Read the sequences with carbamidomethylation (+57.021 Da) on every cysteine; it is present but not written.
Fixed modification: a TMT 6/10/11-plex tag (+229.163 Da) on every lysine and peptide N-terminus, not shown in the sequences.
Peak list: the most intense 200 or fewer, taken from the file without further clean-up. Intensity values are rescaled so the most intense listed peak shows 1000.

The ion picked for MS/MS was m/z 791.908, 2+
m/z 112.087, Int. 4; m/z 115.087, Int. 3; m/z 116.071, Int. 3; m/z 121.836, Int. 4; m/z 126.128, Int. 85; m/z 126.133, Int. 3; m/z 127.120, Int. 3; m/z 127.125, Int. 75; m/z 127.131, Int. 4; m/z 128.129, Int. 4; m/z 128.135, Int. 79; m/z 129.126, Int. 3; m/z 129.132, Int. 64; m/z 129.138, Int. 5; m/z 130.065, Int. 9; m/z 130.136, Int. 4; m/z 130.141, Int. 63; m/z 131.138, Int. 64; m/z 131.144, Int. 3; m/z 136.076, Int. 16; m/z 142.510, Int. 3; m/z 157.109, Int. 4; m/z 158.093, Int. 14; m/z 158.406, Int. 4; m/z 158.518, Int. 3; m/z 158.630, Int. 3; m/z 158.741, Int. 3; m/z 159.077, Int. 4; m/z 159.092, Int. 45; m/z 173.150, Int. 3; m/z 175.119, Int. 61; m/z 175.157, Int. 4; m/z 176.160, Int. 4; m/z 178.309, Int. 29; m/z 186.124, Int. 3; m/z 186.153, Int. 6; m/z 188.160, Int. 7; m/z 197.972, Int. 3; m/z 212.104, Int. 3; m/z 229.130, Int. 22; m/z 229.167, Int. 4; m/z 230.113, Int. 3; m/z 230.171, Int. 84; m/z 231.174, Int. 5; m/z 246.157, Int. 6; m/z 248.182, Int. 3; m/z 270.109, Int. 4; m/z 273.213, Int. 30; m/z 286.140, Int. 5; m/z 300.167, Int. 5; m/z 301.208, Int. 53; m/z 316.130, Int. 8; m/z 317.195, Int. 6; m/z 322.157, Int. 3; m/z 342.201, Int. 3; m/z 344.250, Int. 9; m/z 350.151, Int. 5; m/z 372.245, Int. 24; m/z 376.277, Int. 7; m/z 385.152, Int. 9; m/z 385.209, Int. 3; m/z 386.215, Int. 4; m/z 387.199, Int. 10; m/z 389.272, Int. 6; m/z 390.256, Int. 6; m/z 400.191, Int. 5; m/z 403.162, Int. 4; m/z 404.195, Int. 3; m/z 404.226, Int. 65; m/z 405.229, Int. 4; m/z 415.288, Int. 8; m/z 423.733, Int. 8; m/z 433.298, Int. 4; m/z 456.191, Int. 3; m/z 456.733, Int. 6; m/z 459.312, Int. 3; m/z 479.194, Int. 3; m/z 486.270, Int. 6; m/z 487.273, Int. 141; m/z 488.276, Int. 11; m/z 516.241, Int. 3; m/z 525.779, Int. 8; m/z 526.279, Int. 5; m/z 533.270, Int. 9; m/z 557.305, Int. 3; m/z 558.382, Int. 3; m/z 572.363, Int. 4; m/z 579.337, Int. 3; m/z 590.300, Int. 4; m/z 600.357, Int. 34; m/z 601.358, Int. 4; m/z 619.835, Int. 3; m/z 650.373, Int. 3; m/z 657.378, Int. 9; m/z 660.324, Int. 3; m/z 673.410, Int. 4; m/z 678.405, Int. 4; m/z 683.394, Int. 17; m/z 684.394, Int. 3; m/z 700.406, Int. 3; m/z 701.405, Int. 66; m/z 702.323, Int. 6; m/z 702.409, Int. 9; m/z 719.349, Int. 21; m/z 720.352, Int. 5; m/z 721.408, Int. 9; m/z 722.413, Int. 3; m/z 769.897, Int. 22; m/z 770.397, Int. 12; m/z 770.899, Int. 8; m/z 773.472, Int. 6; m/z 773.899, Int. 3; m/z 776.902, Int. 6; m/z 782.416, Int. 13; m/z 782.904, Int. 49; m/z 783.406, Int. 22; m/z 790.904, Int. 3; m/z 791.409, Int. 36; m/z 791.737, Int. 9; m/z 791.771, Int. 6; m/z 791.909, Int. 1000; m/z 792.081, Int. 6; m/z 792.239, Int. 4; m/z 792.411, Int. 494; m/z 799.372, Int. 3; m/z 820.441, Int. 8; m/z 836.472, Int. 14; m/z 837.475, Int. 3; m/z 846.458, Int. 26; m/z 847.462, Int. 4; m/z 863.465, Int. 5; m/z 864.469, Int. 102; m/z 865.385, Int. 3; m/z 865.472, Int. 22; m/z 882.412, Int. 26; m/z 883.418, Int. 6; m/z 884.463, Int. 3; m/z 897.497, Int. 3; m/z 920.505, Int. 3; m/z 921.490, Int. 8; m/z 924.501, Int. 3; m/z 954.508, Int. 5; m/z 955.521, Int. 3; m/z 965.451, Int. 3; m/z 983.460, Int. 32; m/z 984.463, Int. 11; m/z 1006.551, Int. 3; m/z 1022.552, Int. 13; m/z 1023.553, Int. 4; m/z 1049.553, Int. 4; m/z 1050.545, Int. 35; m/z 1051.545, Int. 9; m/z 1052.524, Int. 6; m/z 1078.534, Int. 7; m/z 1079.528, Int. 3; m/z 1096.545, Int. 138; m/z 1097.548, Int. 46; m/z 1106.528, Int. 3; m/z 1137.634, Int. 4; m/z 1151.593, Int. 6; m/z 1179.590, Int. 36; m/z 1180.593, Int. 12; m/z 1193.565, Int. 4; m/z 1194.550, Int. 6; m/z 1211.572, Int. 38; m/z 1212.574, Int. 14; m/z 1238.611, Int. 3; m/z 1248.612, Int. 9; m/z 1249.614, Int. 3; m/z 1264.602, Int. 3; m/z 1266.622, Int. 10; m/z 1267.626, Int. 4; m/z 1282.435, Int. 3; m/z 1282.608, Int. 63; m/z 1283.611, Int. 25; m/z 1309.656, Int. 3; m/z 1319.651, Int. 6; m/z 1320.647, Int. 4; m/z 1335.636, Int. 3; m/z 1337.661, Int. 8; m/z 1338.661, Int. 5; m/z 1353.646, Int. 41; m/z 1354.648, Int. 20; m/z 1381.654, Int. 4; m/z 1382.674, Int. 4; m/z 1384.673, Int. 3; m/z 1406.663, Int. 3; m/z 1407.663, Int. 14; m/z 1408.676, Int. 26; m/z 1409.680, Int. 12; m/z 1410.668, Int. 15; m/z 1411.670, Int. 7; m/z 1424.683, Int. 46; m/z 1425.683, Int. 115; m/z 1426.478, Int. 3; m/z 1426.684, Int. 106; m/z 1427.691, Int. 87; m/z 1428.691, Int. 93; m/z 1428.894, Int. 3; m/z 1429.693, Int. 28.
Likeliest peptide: AADLTYWESAAR (0.99)
Mods: only the fixed ones; Molecular formula: C68[13C]4H108N17[15N]O22; Cleavages seen: 11 of 11; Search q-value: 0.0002; Residues whose order the peaks leave open: none
Matched peaks: 791.909 [precursor^2], 792.411 [precursor^2 13C], 487.273 [b3], 1096.545 [y9], 864.469 [b6], 126.128 [reporter], 230.171 [whole tag], 128.135 [reporter], 127.125 [reporter], 701.405 [b5], 404.226 [y4], 131.138 [reporter], 129.132 [reporter], 130.141 [reporter], 1282.608 [y11], 175.119 [y1], 301.208 [b1], 782.904 [precursor-H2O^2], 1097.548 [y9 13C], 159.092 [imm(W)], 1211.572 [y10], 1179.590 [b8], 1050.545 [b7], 600.357 [b4], 983.460 [y8], 273.213 [a1], 882.412 [y7], 846.458 [b6-H2O], 1283.611 [y11 13C], 372.245 [b2], 783.406 [precursor-H2O^2 13C], 229.130 [y2-NH3], 865.472 [b6 13C], 719.349 [y6], 683.394 [b5-H2O], 136.076 [imm(Y)], 1212.574 [y10 13C], 836.472 [a6], 158.093 [y1-NH3], 1022.552 [a7], 1180.593 [b8 13C], 488.276 [b3 13C], 984.463 [y8 13C], 1266.622 [b9], 387.199 [y4-NH3], 1248.612 [b9-H2O], 702.409 [b5 13C], 533.270 [y5], 344.250 [a2], 1051.545 [b7 13C], 385.152 [int(WES-H2O)], 316.130 [int(WE)], 1337.661 [b10], 1078.534 [y9-H2O], 317.195 [y3], 246.157 [y2], 1194.550 [y10-NH3], 883.418 [y7 13C], 702.323 [y6-NH3], 1151.593 [a8], 1319.651 [b10-H2O], 300.167 [y3-NH3], 231.174 [whole tag 13C], 350.151 [int(YW)], 720.352 [y6 13C], 1338.661 [b10 13C], 129.138 [reporter], 1023.553 [a7 13C], 572.363 [a4], 1267.626 [b9 13C], 112.087 [imm(R-NH3)], 128.129 [reporter], 130.136 [reporter], 847.462 [b6-H2O 13C], 127.131 [reporter], 601.358 [b4 13C], 405.229 [y4 13C], 1193.565 [y10-H2O], 157.109 [y1-H2O], 1320.647 [b10-H2O 13C], 159.077 [int(SA)], 386.215 [y4-H2O], 403.162 [int(WES)], 673.410 [a5], 129.126 [reporter], 479.194 [int(YWE)], 230.113 [int(SAA)], 127.120 [reporter], 837.475 [a6 13C], 126.133 [reporter], 1249.614 [b9-H2O 13C], 322.157 [int(YW-CO)], 1264.602 [y11-H2O], 965.451 [y8-H2O], 131.144 [reporter], 212.104 [int(SAA-H2O)], 516.241 [y5-NH3], 1079.528 [y9-H2O 13C], 684.394 [b5-H2O 13C], 865.385 [y7-NH3]

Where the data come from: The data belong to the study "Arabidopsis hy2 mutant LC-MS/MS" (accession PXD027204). The sample originates from Arabidopsis thaliana. Conditions of this sample: strain: Col-4; material: seedlings; genotype: wild type; medium: half-strength Murashige and Skoog, 1% sucrose, agar; fraction: 5. The protease used was trypsin. MS2 spectra: HCD, acquired on Orbitrap Fusion Lumos.